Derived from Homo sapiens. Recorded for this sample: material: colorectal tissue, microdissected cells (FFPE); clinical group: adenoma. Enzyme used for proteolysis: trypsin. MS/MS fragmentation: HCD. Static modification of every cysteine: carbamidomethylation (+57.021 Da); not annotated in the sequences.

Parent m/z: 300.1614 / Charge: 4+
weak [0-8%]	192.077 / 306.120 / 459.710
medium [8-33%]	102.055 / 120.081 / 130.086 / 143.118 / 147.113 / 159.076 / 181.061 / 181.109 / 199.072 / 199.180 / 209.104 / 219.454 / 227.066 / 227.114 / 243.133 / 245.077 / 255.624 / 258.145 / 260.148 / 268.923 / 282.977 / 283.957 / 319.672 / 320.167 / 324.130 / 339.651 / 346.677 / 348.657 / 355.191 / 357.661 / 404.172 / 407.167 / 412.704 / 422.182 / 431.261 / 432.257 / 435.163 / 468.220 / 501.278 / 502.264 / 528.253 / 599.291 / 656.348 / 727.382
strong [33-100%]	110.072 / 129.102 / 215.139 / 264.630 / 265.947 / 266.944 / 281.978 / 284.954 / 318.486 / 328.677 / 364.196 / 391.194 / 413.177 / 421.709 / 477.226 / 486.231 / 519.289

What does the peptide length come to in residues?
Residues: 10.

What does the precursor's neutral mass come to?
That works out to 1196.616 Da: (m/z − 1.00728) × 4.

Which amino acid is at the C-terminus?
It is lysine (K).

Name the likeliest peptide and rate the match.
ILEDAHSREK
ID confidence: almost certain, 99%
Close rivals: none close

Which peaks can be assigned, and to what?
* 102.055 = imm E
* 110.072 = imm H
* 129.102 = y1-H2O
* 130.086 = y1-NH3
* 147.113 = y1
* 181.109 = internal AH-CO
* 199.180 = a2
* 209.104 = internal AH
* 219.454 = y5+++
* 227.066 = internal ED-H2O
* 243.133 = y6+++
* 245.077 = internal ED
* 258.145 = y2-H2O
* 260.148 = y4++
* 319.672 = y5-H2O++
* 320.167 = y5-NH3++
* 324.130 = internal DAH
* 328.677 = y5++
* 355.191 = y6-H2O++
* 364.196 = y6++
* 412.704 = y7-H2O++
* 421.709 = y7++
* 432.257 = y3
* 477.226 = y8-H2O++
* 486.231 = y8++
* 501.278 = y4-H2O
* 502.264 = y4-NH3
* 519.289 = y4
* 656.348 = y5
* 727.382 = y6